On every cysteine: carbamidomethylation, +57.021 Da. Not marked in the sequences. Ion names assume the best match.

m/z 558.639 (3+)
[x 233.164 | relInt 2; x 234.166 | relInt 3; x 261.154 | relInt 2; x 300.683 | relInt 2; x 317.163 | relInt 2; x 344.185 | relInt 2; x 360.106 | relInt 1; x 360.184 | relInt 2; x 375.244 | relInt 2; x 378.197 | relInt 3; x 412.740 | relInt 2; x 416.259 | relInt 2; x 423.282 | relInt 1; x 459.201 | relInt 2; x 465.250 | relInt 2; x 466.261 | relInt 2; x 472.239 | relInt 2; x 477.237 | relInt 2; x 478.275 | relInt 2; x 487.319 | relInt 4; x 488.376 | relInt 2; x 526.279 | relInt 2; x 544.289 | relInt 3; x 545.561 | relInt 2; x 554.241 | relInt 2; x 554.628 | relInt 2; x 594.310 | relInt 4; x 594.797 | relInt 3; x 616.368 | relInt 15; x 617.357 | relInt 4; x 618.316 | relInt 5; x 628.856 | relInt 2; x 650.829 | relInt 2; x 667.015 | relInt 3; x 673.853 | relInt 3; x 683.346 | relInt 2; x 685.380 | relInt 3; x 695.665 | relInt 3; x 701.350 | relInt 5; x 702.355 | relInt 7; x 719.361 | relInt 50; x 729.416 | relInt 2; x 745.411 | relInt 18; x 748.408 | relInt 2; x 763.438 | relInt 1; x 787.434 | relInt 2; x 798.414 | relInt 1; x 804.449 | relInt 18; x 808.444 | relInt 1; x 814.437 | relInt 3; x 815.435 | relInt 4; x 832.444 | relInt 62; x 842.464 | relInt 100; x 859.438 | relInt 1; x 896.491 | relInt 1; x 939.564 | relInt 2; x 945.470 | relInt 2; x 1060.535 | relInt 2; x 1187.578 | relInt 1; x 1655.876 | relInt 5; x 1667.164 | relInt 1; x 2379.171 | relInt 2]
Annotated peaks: 261.154 is y2 | 487.319 is y4 | 616.368 is y5 | 745.411 is y6 | 842.464 is y7 | 478.275 is y8^2 | 719.361 is b5 | 360.184 is b5^2 | 832.444 is b6 | 465.250 is b7^2 | 1187.578 is b9 | 650.829 is b10^2 | 701.350 is b5-H2O | 814.437 is b6-H2O | 233.164 is a2 | 804.449 is a6
Call: FLEK[hydroxyisobutyryl]DIPEEILNK
Match probability: 30%
Measured neutral mass: 1672.895 Da

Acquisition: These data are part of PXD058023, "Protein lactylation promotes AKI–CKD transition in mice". This one is from Mus musculus. Experimental condition: material: kidney. Digestion protease: trypsin. Tandem mass spectra were obtained on timsTOF Pro. The peak lists were processed by MaxQuant, which moves fragments of known charge to their 1+ m/z.